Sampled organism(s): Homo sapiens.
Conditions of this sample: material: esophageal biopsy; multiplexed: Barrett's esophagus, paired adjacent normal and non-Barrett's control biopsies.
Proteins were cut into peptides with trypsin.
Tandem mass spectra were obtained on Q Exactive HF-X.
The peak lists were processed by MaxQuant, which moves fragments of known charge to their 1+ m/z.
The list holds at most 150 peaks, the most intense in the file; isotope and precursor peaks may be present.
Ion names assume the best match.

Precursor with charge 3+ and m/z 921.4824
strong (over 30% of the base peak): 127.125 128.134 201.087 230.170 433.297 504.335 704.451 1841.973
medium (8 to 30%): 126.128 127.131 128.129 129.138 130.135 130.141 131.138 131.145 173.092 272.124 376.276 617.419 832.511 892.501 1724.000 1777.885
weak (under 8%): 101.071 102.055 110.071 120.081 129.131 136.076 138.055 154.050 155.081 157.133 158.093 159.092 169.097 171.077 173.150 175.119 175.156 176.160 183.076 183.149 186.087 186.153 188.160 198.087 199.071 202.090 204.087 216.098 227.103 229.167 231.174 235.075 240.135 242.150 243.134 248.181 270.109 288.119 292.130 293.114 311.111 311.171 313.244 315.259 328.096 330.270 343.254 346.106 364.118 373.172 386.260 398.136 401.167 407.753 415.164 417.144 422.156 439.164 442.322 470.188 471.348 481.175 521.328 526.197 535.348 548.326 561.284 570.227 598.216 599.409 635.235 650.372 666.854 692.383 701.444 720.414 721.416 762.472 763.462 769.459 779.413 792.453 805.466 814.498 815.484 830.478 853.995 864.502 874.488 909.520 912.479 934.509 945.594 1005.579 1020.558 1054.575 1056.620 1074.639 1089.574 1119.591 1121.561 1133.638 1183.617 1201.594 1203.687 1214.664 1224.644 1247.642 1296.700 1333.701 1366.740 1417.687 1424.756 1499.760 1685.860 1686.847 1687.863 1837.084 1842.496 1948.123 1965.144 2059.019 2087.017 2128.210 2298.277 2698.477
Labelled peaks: Q immonium at 101.071; E immonium at 102.055; reporter at 126.128; reporter at 127.125; reporter at 127.131; reporter at 128.129; reporter at 128.134; reporter at 129.131; reporter at 129.138; reporter at 130.135; reporter at 130.141; reporter at 131.138; reporter at 131.145; Y immonium at 136.076; a2 at 173.092; b2-H2O at 183.076; internal QS-H2O at 198.087; b2 at 201.087; b2 M+1 at 202.090; internal QS at 216.098; intact tag at 230.170; intact tag M+1 at 231.174; internal SM[Oxidation] at 235.075; internal QI at 242.150; internal EL at 243.134; internal AES-H2O at 270.109; b3 at 272.124; internal AES at 288.119; internal YQ at 292.130; internal YE at 293.114; internal ESM[Oxidation]-H2O at 346.106; internal ESM[Oxidation] at 364.118; a4 at 373.172; y1 at 376.276; internal SM[Oxidation]Y at 398.136; b4 at 401.167; y6-H2O^2 at 407.753; internal YEE at 422.156; y2 at 433.297; internal M[Oxidation]YQ at 439.164; b5-H2O at 470.188; internal IK[TMT6plex] at 471.348; y3 at 504.335; internal K[TMT6plex]Y at 521.328; internal SM[Oxidation]YQ at 526.197; y4-H2O at 599.409; y4 at 617.419; b6 at 635.235; internal K[TMT6plex]YE at 650.372; y5 at 704.451; internal YQIK[TMT6plex] at 762.472; internal K[TMT6plex]YEE at 779.413; y6-H2O at 814.498; y6-NH3 at 815.484; y6 at 832.511; y11-NH3^2 at 853.995; y7 at 945.594; y8-H2O at 1056.620; y8 at 1074.639; y9 at 1203.687; y10 at 1366.740; y11 at 1724.000; y12 at 1837.084; y13-NH3 at 1948.123; y13 at 1965.144; y14 at 2128.210; y16-CH4SO at 2298.277
Best match: AEAESM[Oxidation]YQIK[TMT6plex]YEELQSLAGK[TMT6plex] (confidence 99%)
Modifications: oxidation on M6, a TMT 6/10/11-plex tag on K10 and a TMT 6/10/11-plex tag on K20
Precursor error: +0.1 ppm
Source protein: Keratin, type II cytoskeletal 8 (KRT8, P05787)
Position in protein: 276-295
Taxon: Homo sapiens
Residues whose order the peaks leave open: A1-E2, S5-M6